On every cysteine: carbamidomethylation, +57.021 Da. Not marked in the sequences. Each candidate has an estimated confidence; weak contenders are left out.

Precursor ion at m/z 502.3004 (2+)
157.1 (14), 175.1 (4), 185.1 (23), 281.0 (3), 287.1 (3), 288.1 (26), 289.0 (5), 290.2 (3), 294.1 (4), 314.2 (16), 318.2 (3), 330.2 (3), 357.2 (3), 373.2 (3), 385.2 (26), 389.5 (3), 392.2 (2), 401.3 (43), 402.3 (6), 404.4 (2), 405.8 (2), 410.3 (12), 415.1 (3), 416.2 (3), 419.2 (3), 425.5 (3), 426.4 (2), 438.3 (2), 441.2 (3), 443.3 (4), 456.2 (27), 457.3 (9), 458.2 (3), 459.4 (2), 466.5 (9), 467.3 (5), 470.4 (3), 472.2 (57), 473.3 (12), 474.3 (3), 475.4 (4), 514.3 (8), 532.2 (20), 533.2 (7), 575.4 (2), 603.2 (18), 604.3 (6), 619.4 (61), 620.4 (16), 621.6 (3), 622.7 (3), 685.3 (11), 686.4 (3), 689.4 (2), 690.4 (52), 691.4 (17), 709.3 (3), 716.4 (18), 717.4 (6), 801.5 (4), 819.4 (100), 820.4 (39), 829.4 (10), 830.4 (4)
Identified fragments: y1 175.1; y2 288.1; y3 401.3; y4 472.2; y5 619.4; y6 690.4; y7 819.4; y7²⁺ 410.3; b2 185.1; b3 314.2; b4 385.2; b5 532.2; b6 603.2; b7 716.4; b8 829.4; b5-H2O 514.3; a4 357.2; a2 or y1-H2O 157.1; y3 isotope 402.3; y4 isotope 473.3; b5 isotope 533.2; b6 isotope 604.3; y5 isotope 620.4; y6 isotope 691.4; b7 isotope 717.4; y7 isotope 820.4; b8 isotope 830.4
Likeliest peptide: AIEAFALLR
Estimated confidence: 0.99
Modified residues: none
Molecular formula: C47H78N12O12
Theoretical neutral mass: 1002.5862 Da
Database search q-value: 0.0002
Protein match: FAD-binding PCMH-type domain-containing protein (TCDM_05168, V5BEU1)
Residues: 417-425
Order taken from the database: A1-I2

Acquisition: The sample was prepared from Trypanosoma cruzi Dm28c. Digestion protease: trypsin. The spectra were recorded on LTQ Orbitrap XL ETD. MS2 resolution: low (0.5 m/z tolerance).